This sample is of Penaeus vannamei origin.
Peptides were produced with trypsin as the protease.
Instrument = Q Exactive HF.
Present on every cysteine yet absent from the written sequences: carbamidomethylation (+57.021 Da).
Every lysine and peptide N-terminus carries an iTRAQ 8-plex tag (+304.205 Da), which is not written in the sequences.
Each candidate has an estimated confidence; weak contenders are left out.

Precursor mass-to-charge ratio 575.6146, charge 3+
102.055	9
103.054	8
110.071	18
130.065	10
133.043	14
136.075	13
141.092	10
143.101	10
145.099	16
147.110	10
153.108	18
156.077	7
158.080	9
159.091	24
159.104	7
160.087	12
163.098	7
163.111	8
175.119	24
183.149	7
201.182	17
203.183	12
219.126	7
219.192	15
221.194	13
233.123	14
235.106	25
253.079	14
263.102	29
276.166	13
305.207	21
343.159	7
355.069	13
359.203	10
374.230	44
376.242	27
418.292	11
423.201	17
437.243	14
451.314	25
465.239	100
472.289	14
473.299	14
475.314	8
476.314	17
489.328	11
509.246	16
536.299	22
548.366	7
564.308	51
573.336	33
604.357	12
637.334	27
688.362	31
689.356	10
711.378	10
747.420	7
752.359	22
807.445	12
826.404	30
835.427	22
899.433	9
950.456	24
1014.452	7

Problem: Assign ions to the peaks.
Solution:
175.12: y1
276.17: y2
423.20: y3
637.33: y5
752.36: y6
899.43: y7
1014.45: y8
465.24: b1
564.31: b2
711.38: b3
826.40: b4
359.20: y3-CH4SO
472.29: y4-CH4SO
573.34: y5-CH4SO
688.36: y6-CH4SO
835.43: y7-CH4SO
950.46: y8-CH4SO
437.24: a1
133.04: imm. C(cam)

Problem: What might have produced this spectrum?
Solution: CVFDFDTLM[+15.9949]TR
P(correct): 99%